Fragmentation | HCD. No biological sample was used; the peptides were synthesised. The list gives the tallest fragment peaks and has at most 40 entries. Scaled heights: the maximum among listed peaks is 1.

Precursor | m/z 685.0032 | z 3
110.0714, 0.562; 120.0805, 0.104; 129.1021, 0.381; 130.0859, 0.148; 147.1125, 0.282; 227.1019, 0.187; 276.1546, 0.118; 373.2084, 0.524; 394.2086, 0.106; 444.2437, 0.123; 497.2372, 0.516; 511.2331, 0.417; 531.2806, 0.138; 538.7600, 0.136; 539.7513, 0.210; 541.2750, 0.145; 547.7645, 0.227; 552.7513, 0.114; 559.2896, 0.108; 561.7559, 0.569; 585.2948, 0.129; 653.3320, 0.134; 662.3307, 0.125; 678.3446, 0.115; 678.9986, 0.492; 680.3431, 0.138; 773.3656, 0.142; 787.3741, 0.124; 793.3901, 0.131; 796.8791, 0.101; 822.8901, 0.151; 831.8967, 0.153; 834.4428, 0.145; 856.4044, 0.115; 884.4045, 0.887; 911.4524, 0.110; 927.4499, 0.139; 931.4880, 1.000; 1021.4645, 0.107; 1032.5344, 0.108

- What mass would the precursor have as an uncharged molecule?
  The neutral mass is 2051.988 Da, from (m/z − 1.00728) × 3.

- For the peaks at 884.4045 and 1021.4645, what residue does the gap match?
  Here the gap is 137.0600, a match for histidine (H) with its residue mass of 137.0589.

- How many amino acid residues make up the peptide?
  It has 19 residues.

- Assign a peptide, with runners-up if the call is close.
  AC[Carbamidomethyl]SPRSPQHTPGVFSAPEK (prob. 99%)

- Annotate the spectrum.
  y9	931.4880
b8	884.4045
b10 2+	561.7559
imm. H	110.0714
y3	373.2084
precursor-H2O 3+	678.9986
b9 2+	511.2331
y1-H2O	129.1021
y1	147.1125
internal PE	227.1019
b16-H2O 2+	831.8967
y1-NH3	130.0859
y8	834.4428
y5	531.2806
y11 2+	585.2948
y4	444.2437
y2	276.1546
y6	678.3446
a8	856.4044
b10-H2O 2+	552.7513
y17 2+	911.4524
internal PGVFSA	559.2896
y10	1032.5344
b9	1021.4645
imm. F	120.0805